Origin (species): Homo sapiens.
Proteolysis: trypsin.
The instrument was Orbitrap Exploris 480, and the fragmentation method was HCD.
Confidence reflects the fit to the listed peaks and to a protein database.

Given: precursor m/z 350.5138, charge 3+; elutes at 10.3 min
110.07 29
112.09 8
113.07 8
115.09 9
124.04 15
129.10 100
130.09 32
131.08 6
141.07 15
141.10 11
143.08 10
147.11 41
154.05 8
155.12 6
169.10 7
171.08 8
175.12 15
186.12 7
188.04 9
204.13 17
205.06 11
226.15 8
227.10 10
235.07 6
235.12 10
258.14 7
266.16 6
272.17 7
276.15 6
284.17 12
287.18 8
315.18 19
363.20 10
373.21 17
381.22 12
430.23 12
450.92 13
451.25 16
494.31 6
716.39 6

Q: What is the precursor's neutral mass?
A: 1048.520 Da, i.e. (m/z − 1.00728) × 3.

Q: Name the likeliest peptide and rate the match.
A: SM[Oxidation]VNTKPEK
Estimated probability: 99%

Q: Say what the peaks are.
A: 147.11 = y1+, 276.15 = y2+, 373.21 = y3+, 716.39 = y6+, 235.07 = b2+, 129.10 = y1-H2O+, 130.09 = y1-NH3+, 258.14 = y2-H2O+, 171.08 = b2-CH4SO+

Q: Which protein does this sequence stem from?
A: Hsp90 co-chaperone Cdc37 (CDC37, Q16543), residues 127 to 135.